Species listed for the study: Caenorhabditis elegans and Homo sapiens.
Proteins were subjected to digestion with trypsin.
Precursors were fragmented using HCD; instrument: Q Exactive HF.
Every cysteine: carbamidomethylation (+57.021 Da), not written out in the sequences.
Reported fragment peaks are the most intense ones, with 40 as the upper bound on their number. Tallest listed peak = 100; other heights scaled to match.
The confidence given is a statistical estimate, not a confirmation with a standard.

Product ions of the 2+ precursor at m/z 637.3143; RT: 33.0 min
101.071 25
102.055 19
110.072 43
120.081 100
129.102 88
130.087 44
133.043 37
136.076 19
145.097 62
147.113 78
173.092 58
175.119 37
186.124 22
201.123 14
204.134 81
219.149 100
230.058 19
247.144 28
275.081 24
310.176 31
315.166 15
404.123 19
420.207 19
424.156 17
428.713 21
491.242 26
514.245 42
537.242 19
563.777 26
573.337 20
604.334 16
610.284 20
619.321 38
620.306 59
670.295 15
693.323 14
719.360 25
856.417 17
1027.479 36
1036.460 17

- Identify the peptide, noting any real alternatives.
  1. FVGNHDIASEGK 99%

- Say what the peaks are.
  120.081 -> imm. F; 219.149 -> a2; 129.102 -> y1-18; 204.134 -> y2; 147.113 -> y1; 130.087 -> y1-17; 110.072 -> imm. H; 514.245 -> y10^2+; 1027.479 -> y10; 247.144 -> b2; 563.777 -> y11^2+; 491.242 -> y5; 719.360 -> y7; 186.124 -> y2-18; 428.713 -> y8^2+; 420.207 -> y4; 102.055 -> imm. E; 424.156 -> int. GNHD; 856.417 -> y8; 604.334 -> y6; 315.166 -> y3-18; 670.295 -> b6

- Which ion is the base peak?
  m/z 120.081 is assigned as imm. F, that is, the immonium ion of phenylalanine.